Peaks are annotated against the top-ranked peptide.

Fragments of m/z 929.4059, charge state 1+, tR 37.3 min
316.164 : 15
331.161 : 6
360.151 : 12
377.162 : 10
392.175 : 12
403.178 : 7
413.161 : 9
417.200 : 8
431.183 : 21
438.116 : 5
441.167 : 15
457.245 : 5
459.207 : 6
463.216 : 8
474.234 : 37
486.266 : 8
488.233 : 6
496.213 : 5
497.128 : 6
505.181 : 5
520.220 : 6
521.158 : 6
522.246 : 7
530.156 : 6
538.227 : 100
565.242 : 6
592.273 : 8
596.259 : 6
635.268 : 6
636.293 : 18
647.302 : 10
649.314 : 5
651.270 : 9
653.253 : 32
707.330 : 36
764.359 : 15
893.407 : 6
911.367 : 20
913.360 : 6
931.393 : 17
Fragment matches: y4 441.167, y5 538.227, y6 653.253, b3 392.175, b5 636.293, b6 707.330, b7 764.359, y5-CH4SO 474.234, parent-H2O 911.367, internal PFA 316.164, internal DPF 360.151, internal DPFA 431.183
Proposed peptide: IYDPFAGM(+15.99)
P(correct): 99%
Theoretical neutral mass: 928.4001 Da
Precursor mass error: -1.5 ppm
Intensity explained: 63%
Protein match: Phosphoinositide 3-kinase adapter protein 1 (PIK3AP1, Q6ZUJ8)
Protein positions: 593-600
Taxon: Homo sapiens
Precursor neutral mass: 928.399 Da
Order not fixed by the main ion series: I1-Y2

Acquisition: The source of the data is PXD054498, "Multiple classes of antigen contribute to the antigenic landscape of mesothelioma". Origin (species): Homo sapiens. The study maps the HLA class I immunopeptidome of mesothelioma to find candidate vaccine antigens such as cancer-testis antigens, endogenous retrovirus peptides and modified peptides. This deposit holds four pleural effusion cell samples, one per patient with epithelioid mesothelioma, each analysed once; there is no control group. Experimental condition: material: pleural effusion cells; clinical group: epithelioid malignant pleural mesothelioma; extract: HLA class I peptides (W6/32 immunoprecipitation). These are peptides measured without any protease digest. Acquisition instrument: Bruker Daltonics timsTOF series.